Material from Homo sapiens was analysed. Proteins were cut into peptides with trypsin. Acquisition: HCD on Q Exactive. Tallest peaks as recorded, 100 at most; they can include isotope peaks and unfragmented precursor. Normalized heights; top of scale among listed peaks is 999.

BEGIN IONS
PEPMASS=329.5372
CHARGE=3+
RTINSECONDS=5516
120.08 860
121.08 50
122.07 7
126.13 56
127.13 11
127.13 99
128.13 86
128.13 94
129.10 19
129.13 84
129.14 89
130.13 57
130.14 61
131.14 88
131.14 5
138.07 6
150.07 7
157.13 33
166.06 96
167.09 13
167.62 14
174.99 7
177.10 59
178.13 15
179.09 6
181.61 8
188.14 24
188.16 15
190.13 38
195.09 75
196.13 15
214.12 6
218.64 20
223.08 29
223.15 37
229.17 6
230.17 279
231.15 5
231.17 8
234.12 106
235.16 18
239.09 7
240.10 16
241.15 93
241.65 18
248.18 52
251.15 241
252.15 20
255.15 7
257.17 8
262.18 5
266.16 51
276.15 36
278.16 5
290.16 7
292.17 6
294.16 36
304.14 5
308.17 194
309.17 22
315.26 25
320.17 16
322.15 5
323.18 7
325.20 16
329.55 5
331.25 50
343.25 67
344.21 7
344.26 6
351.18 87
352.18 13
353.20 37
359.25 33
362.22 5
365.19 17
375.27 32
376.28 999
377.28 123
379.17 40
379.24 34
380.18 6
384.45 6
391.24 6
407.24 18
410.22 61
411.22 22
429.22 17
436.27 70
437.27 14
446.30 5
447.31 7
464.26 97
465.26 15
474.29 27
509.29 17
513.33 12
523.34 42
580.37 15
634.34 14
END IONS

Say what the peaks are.
y1 +K(tmt) = 376.28; y2 +F = 523.34; y2++ = 262.18; y3 +G = 580.37; b2 +IH = 251.15; b3 +G = 308.17; b4 +V = 407.24; b5 +G = 464.26; y1-NH3 = 359.25; b3-H2O = 290.16; a2 = 223.15; a4 = 379.24; a5 = 436.27; internal HG-CO = 167.09; internal HG = 195.09; internal GVG = 214.12; internal HGV = 294.16; internal HGVG = 351.18; immonium F = 120.08; tag ion = 230.17; reporter = 126.13; reporter = 127.13; reporter = 127.13; reporter = 128.13; reporter = 128.13; reporter = 129.13; reporter = 129.14; reporter = 130.13; reporter = 130.14; reporter = 131.14; reporter = 131.14; immonium F iso1 = 121.08; tag ion iso1 = 231.17; b2 iso1 = 252.15; b3 iso1 = 309.17; internal HGVG iso1 = 352.18; y1 iso1 = 377.28; a5 iso1 = 437.27; b5 iso1 = 465.26

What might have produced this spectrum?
{"IHGVGFK(tmt)": 0.98}

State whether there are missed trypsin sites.
No, none.

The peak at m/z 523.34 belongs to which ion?
m/z 523.34 is assigned as y2, that is, the last 2 residues (FK), charge 1+.

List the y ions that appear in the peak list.
y1, y2 and y3.